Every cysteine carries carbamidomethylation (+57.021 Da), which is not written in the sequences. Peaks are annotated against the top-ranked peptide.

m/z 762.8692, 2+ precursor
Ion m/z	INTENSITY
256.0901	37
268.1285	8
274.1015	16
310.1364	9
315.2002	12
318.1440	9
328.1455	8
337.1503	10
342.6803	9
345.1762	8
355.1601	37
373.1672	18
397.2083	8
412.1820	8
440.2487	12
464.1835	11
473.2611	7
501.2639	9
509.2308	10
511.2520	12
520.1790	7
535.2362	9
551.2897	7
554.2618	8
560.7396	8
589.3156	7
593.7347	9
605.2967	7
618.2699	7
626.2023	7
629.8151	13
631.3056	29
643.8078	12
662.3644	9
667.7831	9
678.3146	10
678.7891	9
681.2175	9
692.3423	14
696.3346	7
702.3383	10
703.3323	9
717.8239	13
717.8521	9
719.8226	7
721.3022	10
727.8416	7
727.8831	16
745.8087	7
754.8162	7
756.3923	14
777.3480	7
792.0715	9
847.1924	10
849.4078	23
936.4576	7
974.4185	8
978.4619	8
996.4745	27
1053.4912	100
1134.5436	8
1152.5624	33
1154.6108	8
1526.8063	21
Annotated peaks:
315.2002  y3
631.3056  y7
702.3383  y8
849.4078  y9
996.4745  y10
1053.4912  y11
1152.5624  y12
274.1015  b3
373.1672  b4
978.4619  y10-H2O
1134.5436  y12-H2O
256.0901  b3-H2O
355.1601  b4-H2O
511.2520  b6-H2O
345.1762  a4
Best hit: DASVVGFFADGGSPAK [very strong, 99%]
Modified residues: none; Elemental formula: C68H101N17O23; Monoisotopic mass: 1523.7256 Da; Intensity explained: 45%; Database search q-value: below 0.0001; Observed mass: 1523.724 Da

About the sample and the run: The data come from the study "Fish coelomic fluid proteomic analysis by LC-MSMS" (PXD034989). Proteolysis: trypsin. These spectra were measured on timsTOF Pro.